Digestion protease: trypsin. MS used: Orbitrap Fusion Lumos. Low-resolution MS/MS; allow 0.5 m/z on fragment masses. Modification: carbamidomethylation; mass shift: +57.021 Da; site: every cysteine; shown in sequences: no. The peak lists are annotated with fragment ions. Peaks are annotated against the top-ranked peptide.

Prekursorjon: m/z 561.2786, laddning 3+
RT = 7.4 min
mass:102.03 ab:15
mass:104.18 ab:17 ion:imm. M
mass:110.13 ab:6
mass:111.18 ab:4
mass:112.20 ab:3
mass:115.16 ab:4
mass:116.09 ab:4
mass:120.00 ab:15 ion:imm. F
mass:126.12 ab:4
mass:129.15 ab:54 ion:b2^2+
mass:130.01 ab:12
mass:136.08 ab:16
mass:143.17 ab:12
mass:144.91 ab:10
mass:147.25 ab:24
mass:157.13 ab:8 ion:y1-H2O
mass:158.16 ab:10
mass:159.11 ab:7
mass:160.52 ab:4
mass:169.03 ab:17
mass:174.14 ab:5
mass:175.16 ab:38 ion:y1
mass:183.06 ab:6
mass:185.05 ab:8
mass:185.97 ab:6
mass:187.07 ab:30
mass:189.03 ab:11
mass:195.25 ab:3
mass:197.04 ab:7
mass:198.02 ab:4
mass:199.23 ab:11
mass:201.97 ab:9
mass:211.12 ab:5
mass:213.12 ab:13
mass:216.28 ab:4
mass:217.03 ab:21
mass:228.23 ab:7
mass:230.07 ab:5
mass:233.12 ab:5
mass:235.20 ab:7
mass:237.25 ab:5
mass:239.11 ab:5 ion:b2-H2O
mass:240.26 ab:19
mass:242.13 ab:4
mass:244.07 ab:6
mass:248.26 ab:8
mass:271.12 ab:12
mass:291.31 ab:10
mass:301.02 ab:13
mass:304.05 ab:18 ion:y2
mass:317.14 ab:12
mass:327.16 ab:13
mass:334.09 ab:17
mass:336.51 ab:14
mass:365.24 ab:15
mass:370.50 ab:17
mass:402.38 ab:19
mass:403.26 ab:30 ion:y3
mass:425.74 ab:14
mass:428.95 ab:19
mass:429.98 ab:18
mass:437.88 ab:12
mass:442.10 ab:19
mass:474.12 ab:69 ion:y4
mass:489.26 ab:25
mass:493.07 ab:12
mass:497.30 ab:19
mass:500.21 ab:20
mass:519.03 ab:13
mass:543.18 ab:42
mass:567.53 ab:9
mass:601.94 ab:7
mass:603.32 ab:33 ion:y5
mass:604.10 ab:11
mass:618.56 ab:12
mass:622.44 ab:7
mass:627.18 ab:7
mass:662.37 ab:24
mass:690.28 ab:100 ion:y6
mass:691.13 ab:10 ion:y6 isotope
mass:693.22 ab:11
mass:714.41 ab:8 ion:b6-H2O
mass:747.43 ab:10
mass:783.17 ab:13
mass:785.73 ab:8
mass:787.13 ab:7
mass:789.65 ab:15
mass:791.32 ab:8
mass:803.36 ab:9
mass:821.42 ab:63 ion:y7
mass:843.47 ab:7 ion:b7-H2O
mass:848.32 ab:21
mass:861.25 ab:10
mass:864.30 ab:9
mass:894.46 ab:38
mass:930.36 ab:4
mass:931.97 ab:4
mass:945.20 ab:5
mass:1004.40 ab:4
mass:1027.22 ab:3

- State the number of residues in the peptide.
  Its length is 14 residues.

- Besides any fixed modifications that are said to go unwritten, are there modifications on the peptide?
  No reportable modification.

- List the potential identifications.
    QKFIQSEMSEAVER 99%

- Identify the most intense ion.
  The ion at m/z 690.28 is y6, corresponding to the last 6 residues (SEAVER), charge 1+.

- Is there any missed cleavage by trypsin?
  The number of missed sites is 1: after K2.

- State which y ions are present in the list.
  y1, y2, y3, y4, y5, y6 and y7.

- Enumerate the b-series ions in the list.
  b2.